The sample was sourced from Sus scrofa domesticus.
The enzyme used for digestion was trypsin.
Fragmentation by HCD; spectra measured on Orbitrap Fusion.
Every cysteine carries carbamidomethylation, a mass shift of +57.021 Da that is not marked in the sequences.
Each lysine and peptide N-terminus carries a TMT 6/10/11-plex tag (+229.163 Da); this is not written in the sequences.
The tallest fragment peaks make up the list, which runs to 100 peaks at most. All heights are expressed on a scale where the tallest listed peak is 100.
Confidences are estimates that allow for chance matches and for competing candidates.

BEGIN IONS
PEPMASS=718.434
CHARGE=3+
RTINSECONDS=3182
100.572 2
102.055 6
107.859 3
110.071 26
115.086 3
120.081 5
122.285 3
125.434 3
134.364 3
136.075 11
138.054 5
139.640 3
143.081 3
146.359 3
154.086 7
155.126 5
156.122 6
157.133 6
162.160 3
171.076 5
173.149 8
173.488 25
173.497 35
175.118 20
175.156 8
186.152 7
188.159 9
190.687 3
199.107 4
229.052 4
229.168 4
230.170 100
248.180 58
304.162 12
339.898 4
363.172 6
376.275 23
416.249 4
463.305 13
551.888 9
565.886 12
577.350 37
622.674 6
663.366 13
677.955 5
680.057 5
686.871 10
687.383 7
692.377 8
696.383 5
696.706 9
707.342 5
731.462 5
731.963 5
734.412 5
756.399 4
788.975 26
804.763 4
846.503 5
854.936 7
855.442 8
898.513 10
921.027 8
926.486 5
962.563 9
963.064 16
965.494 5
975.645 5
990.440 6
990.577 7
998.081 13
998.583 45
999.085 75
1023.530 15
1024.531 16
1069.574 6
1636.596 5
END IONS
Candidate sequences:
1) WKKPAYDGGSK	99%
Theoretical neutral mass: 2152.2816 Da; Matched intensity: 31%; Bond coverage: 7 of 10; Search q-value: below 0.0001; Observed mass: 2152.280 Da; Stretches of unproven order: P4-A5
Peak assignments: y1 = 376.275; y2 = 463.305; y4 = 577.350; y5 = 692.377; y6 = 855.442; y8 = 1023.530; b1 = 416.249; b3^2 = 565.886; b6^2 = 731.462; b7^2 = 788.975; imm(Y) = 136.075; tag ion = 230.170; b6^2 isotope = 731.963; y8 isotope = 1024.531